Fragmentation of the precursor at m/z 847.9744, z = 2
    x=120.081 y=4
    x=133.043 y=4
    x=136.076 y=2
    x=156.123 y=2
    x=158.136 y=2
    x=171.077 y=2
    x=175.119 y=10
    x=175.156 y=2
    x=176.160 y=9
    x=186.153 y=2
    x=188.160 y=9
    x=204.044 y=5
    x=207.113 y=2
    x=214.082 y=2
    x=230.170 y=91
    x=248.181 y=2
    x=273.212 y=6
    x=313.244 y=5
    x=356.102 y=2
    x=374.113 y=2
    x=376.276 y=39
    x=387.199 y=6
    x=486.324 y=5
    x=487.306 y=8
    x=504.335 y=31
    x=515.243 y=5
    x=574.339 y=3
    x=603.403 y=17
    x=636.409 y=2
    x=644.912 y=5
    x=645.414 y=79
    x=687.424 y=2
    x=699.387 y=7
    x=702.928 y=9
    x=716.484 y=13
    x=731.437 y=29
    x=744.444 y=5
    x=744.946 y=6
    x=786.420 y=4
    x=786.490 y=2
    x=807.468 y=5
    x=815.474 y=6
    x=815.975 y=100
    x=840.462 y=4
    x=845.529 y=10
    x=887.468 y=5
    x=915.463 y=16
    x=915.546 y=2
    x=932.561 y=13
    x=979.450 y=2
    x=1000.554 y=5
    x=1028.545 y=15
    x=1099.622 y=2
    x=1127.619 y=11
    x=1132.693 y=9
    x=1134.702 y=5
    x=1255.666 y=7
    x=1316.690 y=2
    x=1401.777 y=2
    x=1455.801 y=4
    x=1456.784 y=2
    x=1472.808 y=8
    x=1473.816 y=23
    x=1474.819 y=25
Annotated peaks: 376.28 y1 | 504.34 y2 | 603.40 y3 | 716.48 y4 | 845.53 y5 | 932.56 y6 | 645.41 y7++ | 702.93 y8++ | 486.32 y2-H2O | 487.31 y2-NH3 | 636.41 y7-H2O++ | 699.39 b4-CH4SO | 786.42 b5-CH4SO | 915.46 b6-CH4SO | 1028.55 b7-CH4SO | 1127.62 b8-CH4SO | 1255.67 b9-CH4SO | 815.98 prec-CH4SO++ | 574.34 internal K[+229.1629]SE | 687.42 internal K[+229.1629]SEL | 230.17 cleaved tag
Best candidate: [+42.0106]-TM[+15.9949]DK[+229.1629]SELVQK[+229.1629]
Reliability: very high, 99%
PTMs: acetylation on the N-terminus, oxidation on M2, a TMT 6/10/11-plex tag on K4 and a TMT 6/10/11-plex tag on K10 | Chemical formula: C67[13C]8H129N15[15N]2O24S | Calculated monoisotopic mass: 1693.9326 Da | Error: +1.0 ppm | Bonds covered: 8 of 9 | Protein: 14-3-3 protein beta/alpha (Ywhab, Q9CQV8) | Location: 2-11 | Species: Mus musculus | Observed mass: 1693.934 Da

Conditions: Sampled organism(s): Mus musculus. Sample details: strain: C57BL/6 background; material: tibialis anterior muscle; health: mixed: healthy and Duchenne muscular dystrophy models; time: 80 weeks of age; multiplexed genotypes: wild type, mdx, mdx52 (3 mice each); fraction: IEF fraction 34. Enzyme: trypsin. Instrument: Q Exactive; fragmentation: HCD.